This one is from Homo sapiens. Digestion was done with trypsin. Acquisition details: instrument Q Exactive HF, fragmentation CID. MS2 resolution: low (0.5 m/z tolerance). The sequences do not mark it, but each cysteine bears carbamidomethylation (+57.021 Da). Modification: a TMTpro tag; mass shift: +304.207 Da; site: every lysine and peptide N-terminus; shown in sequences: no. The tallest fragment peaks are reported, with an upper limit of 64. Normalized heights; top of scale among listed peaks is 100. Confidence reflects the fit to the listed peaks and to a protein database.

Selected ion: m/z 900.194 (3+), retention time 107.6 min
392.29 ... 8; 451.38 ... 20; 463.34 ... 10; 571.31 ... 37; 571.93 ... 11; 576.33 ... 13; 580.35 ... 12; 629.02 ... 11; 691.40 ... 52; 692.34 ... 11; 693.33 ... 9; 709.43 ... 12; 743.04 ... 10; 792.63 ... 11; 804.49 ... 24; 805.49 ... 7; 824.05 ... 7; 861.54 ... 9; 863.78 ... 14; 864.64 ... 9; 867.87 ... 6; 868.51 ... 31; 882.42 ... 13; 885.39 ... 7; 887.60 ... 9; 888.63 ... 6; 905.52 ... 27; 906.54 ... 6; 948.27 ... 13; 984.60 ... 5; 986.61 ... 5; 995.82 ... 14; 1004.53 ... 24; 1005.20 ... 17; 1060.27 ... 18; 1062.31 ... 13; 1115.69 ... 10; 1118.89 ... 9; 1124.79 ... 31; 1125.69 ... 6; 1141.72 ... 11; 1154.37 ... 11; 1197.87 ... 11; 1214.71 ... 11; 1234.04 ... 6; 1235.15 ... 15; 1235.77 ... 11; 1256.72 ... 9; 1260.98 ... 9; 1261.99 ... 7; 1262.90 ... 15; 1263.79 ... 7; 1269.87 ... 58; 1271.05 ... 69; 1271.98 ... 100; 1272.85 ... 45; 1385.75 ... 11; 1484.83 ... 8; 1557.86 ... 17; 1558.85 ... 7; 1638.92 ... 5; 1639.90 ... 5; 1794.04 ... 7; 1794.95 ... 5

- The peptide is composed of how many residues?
  16 residues in total.

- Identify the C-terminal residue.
  K, that is, lysine.

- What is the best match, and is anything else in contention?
  SAIDLTPIVVEDKEEK
Reliability: secure, 99%

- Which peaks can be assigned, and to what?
  392.29 = b1+, 451.38 = y1+, 463.34 = b2+, 571.31 = y4++, 576.33 = b3+, 580.35 = y2+, 629.02 = y5++, 691.40 = b4+, 709.43 = y3+, 743.04 = y7++, 792.63 = y8++, 804.49 = b5+, 805.49 = b5+ iso1, 887.60 = b6-H2O+, 888.63 = b6-H2O+ iso1, 905.52 = b6+, 906.54 = b6+ iso1, 948.27 = y11++, 984.60 = b7-H2O+, 986.61 = b13-H2O++, 995.82 = b13++ or y12-H2O++, 1004.53 = y12++, 1060.27 = b14++, 1062.31 = y13++, 1115.69 = b8+, 1118.89 = y14++, 1124.79 = b15++, 1141.72 = y4+, 1154.37 = y15++, 1214.71 = b9+, 1256.72 = y5+, 1385.75 = y6+, 1484.83 = y7+, 1557.86 = b12+, 1558.85 = b12+ iso1, 1794.04 = y10+, 1794.95 = y10+ iso1

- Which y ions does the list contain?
  y1, y2, y3, y4, y5, y6, y7, y8, y10, y11, y12, y13, y14 and y15.

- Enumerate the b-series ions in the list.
  b1, b2, b3, b4, b5, b6, b8, b9, b12, b14 and b15.

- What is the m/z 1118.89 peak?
  m/z 1118.89: y14++, the last 14 residues (IDLTPIVVEDKEEK), charge 2+.

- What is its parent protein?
  Chromodomain-helicase-DNA-binding protein 4 (CHD4, Q14839), residues 1648 to 1663.